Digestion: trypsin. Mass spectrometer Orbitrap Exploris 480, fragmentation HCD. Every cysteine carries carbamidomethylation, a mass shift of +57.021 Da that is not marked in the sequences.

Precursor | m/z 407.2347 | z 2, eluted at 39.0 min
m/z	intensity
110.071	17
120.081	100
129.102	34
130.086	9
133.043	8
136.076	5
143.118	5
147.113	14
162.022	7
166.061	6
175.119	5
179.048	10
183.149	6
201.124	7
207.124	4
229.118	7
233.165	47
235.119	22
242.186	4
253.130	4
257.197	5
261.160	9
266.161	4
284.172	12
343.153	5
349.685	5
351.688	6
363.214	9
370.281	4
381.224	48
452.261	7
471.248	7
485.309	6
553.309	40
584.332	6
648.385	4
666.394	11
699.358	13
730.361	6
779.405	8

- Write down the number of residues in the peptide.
  Number of residues: 7.

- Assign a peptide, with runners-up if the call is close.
  FLTHAPK, 0.85; FLTAHPK, 0.05

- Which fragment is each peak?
  110.071: immonium H; 120.081: immonium F; 129.102: y1-H2O; 130.086: y1-NH3; 147.113: y1; 233.165: a2; 261.160: b2; 452.261: y4; 553.309: y5; 648.385: y6-H2O; 666.394: y6

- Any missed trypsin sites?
  No.

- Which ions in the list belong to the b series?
  b2.

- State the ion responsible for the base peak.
  m/z 120.081 corresponds to immonium F, i.e. the immonium ion of phenylalanine.

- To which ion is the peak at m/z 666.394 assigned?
  The ion observed at m/z 666.394 is y6. It represents the last 6 residues (LTHAPK), charge 1+.